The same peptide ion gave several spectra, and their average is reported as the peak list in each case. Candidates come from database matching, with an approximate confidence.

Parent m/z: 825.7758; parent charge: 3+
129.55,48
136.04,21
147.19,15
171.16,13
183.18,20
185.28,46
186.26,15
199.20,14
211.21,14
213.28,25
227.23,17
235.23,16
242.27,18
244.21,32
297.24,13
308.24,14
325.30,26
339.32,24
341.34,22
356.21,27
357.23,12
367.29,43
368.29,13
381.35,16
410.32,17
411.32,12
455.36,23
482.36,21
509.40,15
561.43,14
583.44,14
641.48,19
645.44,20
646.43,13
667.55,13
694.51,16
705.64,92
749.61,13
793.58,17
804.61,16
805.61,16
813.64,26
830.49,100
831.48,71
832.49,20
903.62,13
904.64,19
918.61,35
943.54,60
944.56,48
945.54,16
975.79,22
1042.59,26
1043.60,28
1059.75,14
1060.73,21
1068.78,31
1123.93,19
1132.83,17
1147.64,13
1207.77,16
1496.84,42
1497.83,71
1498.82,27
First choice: VLQSVNPIKPEEVVLGQYDGYK, very high, 99%
PTMs: none
Calculated monoisotopic mass: 2474.3057 Da
Bond coverage: 11 of 21
Order not shown by the fragments: V1-L2, S4-N6, P7-K9, P10-V13, G16-Q17, G20-Y21
Peak assignments:
mz,ion
136.04,Imm-Y
147.19,y1
185.28,a2
213.28,b2
341.34,b3
367.29,y3
368.29,y3 iso1
410.32,b4-H2O
482.36,y4
509.40,b5-H2O
641.48,b6
645.44,y5
830.49,y7
943.54,y8
1042.59,y9
1496.84,y13

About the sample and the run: Organism of origin: Zea mays. The fragments were produced by HCD. Expect fragment mass errors of up to 0.5 m/z.